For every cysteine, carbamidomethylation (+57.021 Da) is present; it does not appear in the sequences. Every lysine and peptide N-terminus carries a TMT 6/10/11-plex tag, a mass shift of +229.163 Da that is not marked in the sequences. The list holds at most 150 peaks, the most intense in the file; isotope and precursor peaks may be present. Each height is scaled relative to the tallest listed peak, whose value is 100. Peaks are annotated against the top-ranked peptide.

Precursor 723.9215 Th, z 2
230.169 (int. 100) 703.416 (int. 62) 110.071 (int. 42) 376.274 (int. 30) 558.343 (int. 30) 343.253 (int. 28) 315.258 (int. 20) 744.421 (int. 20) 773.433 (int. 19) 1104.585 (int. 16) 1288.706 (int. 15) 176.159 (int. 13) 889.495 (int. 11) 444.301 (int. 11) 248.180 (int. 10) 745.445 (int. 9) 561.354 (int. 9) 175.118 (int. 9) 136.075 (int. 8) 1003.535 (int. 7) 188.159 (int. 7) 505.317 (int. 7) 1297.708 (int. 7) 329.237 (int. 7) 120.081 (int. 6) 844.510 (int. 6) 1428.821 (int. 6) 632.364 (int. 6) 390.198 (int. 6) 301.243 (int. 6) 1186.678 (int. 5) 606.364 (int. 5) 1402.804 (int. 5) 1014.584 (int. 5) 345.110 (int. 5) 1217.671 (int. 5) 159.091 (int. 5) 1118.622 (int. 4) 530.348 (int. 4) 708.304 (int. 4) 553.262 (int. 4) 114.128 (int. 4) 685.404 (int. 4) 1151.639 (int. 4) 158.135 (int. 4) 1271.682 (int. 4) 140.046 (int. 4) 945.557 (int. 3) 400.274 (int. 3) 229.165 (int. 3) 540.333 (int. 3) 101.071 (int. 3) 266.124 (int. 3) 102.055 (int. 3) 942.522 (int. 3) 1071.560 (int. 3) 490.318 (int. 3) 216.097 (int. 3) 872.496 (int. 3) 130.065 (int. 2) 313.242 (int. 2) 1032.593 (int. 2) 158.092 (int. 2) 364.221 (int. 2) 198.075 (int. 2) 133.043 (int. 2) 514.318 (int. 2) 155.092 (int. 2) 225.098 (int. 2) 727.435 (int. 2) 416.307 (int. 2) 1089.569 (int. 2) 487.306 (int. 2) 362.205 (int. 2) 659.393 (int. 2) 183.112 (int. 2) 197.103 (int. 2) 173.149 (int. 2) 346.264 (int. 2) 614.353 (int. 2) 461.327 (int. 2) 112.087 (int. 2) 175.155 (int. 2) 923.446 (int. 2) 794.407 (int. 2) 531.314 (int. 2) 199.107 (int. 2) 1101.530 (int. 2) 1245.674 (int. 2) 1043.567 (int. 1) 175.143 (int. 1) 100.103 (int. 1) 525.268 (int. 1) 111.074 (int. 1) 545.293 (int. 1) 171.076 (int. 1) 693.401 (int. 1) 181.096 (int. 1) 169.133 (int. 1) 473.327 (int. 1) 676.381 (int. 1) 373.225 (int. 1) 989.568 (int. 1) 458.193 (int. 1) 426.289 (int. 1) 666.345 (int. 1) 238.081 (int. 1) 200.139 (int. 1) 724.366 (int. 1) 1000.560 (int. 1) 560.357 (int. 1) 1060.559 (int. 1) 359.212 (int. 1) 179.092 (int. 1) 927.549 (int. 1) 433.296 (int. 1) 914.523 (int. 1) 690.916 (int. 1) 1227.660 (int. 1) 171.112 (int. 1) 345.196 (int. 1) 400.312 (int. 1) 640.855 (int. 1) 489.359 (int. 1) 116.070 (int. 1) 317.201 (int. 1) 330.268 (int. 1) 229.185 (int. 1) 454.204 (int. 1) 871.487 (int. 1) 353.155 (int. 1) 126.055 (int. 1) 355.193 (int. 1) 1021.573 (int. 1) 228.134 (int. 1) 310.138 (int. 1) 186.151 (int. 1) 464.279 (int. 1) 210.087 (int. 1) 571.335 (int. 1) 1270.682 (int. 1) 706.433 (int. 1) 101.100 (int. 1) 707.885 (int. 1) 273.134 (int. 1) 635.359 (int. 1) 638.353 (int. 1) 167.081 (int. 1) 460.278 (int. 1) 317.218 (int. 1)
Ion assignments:
mz,ion
376.274,y1 +K
505.317,y2 +E
606.364,y3 +T
703.416,y4 +P
889.495,y5 +W
1003.535,y6 +N
1104.585,y7 +T
343.253,b1 +I
444.301,b2 +T
558.343,b3 +N
744.421,b4 +W
942.522,b6 +PT
1071.560,b7 +E
487.306,y2-H2O
685.404,y4-H2O
871.487,y5-H2O
426.289,b2-H2O
540.333,b3-H2O
315.258,a1
416.307,a2
530.348,a3
914.523,a6
1043.567,a7
102.055,Imm-E
159.091,Imm-W
230.169,tag ion
Candidates, best first:
1. ITNWPTEK - 99%
Error: +0.0 ppm | Intensity explained: 49% | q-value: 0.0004 | Order not shown by the fragments: none

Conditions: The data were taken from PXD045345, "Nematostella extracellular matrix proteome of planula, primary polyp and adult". Sample species: Nematostella vectensis. Sample conditions: material: decellularized mesoglea (extracellular matrix). Protein cleavage by trypsin. Data acquired on Q Exactive.